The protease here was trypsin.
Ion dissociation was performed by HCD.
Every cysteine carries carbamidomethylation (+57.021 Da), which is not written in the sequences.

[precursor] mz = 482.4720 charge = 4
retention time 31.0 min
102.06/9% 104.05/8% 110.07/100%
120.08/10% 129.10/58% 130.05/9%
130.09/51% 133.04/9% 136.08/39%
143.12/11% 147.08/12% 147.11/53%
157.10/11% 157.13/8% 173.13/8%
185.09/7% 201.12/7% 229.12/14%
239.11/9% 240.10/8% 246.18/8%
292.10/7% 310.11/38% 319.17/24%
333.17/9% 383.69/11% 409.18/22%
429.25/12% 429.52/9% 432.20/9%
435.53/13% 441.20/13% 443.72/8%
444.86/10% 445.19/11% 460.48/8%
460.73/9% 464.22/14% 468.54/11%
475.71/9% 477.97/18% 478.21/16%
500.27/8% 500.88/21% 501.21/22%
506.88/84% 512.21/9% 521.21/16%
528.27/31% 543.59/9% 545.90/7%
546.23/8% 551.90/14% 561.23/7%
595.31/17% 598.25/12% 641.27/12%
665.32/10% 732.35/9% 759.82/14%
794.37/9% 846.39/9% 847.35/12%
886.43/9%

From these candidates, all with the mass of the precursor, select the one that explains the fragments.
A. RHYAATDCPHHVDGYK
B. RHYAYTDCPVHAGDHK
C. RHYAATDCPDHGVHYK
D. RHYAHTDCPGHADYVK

D, peptide RHYAHTDCPGHADYVK.

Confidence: near certain, 99%
Assigned peaks: 110.07 (imm(H)); 129.10 (y1-H2O+); 130.09 (y1-NH3+); 133.04 (imm(C(cam))); 136.08 (imm(Y)); 147.11 (y1+); 229.12 (b3++); 239.11 (int. HT); 246.18 (y2+); 333.17 (b5++); 383.69 (b6++); 409.18 (y14++++); 432.20 (b7-H2O++); 441.20 (b7++); 443.72 (y8++); 444.86 (b11+++); 445.19 (b11+++ isotope); 468.54 (b12+++); 477.97 (precursor-H2O++++); 478.21 (precursor-NH3++++); 500.27 (a4+); 506.88 (b13+++); 512.21 (b8-H2O++); 521.21 (b8++); 528.27 (b4+); 561.23 (b14+++); 595.31 (y5+); 598.25 (b10++); 641.27 (int. PGHADY); 665.32 (b5+); 759.82 (b13++); 886.43 (y8+)